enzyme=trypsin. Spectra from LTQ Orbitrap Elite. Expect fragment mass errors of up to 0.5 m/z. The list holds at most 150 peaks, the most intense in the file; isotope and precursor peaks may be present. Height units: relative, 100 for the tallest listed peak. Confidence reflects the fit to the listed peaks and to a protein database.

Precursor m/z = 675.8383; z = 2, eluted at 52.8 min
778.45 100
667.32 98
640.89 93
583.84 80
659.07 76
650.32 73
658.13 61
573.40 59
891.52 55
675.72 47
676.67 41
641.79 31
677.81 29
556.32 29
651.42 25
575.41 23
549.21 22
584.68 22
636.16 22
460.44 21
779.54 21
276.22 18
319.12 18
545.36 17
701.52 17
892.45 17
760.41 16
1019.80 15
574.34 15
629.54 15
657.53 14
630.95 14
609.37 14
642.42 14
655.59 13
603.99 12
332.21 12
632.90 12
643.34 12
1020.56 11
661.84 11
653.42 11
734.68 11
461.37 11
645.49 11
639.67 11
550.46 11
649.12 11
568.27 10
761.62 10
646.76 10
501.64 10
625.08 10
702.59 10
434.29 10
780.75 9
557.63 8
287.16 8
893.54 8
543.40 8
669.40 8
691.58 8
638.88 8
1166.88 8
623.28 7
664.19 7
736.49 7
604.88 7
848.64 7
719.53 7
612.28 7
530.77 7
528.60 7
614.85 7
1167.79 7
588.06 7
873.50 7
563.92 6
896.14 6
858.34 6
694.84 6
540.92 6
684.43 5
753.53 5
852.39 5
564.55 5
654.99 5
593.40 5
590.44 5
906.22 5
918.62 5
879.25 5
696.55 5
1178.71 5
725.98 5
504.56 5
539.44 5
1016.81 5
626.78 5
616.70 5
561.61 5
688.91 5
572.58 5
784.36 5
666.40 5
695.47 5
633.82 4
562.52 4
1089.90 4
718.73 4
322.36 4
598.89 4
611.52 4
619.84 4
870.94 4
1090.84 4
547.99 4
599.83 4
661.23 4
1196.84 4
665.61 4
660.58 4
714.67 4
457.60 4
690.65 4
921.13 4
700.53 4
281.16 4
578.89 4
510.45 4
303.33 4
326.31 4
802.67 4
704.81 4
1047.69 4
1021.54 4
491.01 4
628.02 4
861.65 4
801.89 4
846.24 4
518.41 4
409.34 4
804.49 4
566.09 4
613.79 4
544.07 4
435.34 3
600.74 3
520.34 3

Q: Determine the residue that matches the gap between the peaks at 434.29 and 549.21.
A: The observed gap, 114.92, agrees with the residue mass of aspartate (D), 115.03.

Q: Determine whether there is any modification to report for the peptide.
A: Modifications to report: none.

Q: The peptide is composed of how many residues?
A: Residues: 12.

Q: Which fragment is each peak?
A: 319.12 y3, 332.21 b3, 434.29 y4, 435.34 y4 isotope, 460.44 b4, 545.36 a5, 549.21 y5, 556.32 b5-NH3, 573.40 b5, 574.34 b5 isotope, 583.84 y10²⁺, 650.32 y6, 651.42 y6 isotope, 667.32 parent-H2O²⁺, 684.43 b6-NH3, 701.52 b6, 702.59 b6 isotope, 760.41 y7-H2O, 778.45 y7, 779.54 y7 isotope, 873.50 y8-H2O, 891.52 y8, 892.45 y8 isotope

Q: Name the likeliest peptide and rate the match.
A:
1) ALFQIQTDDGSR (99%)